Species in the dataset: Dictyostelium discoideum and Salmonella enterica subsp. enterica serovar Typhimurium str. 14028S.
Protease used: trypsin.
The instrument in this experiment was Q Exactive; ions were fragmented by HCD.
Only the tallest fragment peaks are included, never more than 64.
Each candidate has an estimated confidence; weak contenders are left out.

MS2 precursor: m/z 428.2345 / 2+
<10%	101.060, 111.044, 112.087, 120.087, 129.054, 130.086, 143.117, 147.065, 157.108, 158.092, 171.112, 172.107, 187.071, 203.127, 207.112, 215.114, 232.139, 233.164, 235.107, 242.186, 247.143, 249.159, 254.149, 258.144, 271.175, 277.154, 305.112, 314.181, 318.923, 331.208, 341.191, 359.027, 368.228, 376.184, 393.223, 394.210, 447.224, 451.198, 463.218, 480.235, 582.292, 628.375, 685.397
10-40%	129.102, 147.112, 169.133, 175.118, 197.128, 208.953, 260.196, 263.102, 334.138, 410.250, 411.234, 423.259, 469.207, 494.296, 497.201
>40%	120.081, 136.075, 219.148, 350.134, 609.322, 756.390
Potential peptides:
1. VFDAYIK (prob. 99%)
Chemical formula: C42H62N8O11 | Calculated monoisotopic mass: 854.4538 Da | Precursor mass error: +0.7 ppm | Explained intensity: 68% | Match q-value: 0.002 | Protein match: Actin-related protein 2/3 complex subunit 1 (arcA, O96622) | Location: 169-175 | Observed mass: 854.454 Da | Order not shown by the fragments: none
Annotation: Imm-F = 120.081, y1-H2O = 129.102, y1-NH3 = 130.086, Imm-Y = 136.075, y1 = 147.112, int. DA = 187.071, int. AY-CO = 207.112, a2 = 219.148, int. AY = 235.107, y2-H2O = 242.186, b2 = 247.143, int. YI-CO = 249.159, y2 = 260.196, int. FD = 263.102, int. YI = 277.154, int. FDA = 334.138, int. DAY = 350.134, y3 = 423.259, int. DAYI = 463.218, y4 = 494.296, int. FDAY = 497.201, y5 = 609.322, y6 = 756.390